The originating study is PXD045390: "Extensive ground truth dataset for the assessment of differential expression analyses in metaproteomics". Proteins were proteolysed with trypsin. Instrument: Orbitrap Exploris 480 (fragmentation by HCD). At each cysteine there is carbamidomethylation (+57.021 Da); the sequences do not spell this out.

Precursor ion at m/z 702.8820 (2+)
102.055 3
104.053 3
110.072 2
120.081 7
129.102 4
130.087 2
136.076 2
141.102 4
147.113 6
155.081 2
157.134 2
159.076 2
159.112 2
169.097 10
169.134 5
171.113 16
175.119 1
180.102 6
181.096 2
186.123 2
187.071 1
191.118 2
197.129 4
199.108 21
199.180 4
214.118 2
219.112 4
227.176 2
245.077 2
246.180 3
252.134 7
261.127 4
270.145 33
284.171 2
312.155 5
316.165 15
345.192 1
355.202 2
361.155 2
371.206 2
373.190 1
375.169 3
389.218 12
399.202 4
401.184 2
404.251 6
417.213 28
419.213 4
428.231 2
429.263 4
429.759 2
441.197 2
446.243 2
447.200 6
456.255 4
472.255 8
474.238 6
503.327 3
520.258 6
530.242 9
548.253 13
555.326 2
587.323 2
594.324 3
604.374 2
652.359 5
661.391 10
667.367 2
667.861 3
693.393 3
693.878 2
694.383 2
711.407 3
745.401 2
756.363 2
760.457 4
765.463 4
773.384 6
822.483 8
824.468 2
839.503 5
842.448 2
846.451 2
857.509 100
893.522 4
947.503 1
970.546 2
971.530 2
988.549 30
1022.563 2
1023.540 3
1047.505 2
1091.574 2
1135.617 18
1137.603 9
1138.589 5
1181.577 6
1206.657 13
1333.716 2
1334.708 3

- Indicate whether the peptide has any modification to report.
  None to report.

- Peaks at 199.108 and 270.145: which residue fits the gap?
  For a gap of 71.037, the match is alanine (A), with residue mass 71.037.

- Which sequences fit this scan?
  #1 TPAFMPVGTVGTVK | 99%

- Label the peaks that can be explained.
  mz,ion
147.11,y1
246.18,y2
404.25,y4
661.39,y7
760.46,y8
857.51,y9
429.26,y9^2
988.55,y10
1135.62,y11
1206.66,y12
652.36,y13^2
199.11,b2
270.15,b3
417.21,b4
548.25,b5
129.10,y1-18
130.09,y1-17
839.50,y9-18
970.55,y10-18
971.53,y10-17
181.10,b2-18
252.13,b3-18
399.20,b4-18
530.24,b5-18
171.11,a2
389.22,a4
520.26,a5
693.88,p-18^2
141.10,internal-PA-28
159.08,internal-GT
169.10,internal-PA
169.13,internal-PV-28
191.12,internal-AF-28
197.13,internal-PV
219.11,internal-AF
316.17,internal-PAF
104.05,immonium M
120.08,immonium F
694.38,p-18^2+i
Probable second peptide in the scan: IM[Oxidation]NVIGEPVDEAGPLVTAHK [z=3] - b2 261.13, y2 284.17, b3 375.17, y4 456.26, b4 474.24, y5 555.33, b5 587.32, y7 765.46, b7 773.38, y8 822.48, y9 893.52, y10 1022.56, y13 1333.72